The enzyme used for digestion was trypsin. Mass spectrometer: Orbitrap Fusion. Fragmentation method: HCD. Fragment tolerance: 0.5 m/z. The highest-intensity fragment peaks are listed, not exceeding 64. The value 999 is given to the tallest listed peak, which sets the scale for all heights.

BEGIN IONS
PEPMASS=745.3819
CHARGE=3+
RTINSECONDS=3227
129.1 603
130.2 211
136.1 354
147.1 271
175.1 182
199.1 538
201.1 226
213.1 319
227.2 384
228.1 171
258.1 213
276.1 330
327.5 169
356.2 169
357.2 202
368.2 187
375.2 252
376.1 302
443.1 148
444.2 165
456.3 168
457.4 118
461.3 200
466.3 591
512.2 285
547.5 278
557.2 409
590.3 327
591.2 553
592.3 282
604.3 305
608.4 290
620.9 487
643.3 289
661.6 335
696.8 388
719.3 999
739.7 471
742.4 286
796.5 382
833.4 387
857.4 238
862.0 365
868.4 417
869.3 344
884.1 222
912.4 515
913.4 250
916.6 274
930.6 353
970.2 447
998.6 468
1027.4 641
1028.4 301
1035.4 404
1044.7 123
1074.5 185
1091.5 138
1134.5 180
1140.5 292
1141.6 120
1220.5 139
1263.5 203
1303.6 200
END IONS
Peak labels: 129.1 -> a1 or y1-H2O, 136.1 -> imm Y, 147.1 -> y1, 258.1 -> y2-H2O, 276.1 -> y2, 357.2 -> y3-H2O, 375.2 -> y3, 444.2 -> b4, 466.3 -> b8^2, 512.2 -> y4, 547.5 -> b9^2, 591.2 -> b5, 592.3 -> b5 13C, 604.3 -> b10^2, 620.9 -> b16^3, 643.3 -> y5, 661.6 -> b11^2, 696.8 -> b18^3, 719.3 -> b6, 739.7 -> precursor-H2O^3, 742.4 -> y6, 796.5 -> b14^2, 862.0 -> b15^2, 912.4 -> y8, 913.4 -> y8 13C, 930.6 -> b16^2, 1027.4 -> y9, 1028.4 -> y9 13C, 1035.4 -> b18-H2O^2, 1044.7 -> b18^2, 1140.5 -> y10, 1141.6 -> y10 13C, 1303.6 -> y11
Candidates: {"RDATFKPDYLDGLVMHVEK": 0.99}
Mods: none; Error: +1.7 ppm; Matched intensity: 59%; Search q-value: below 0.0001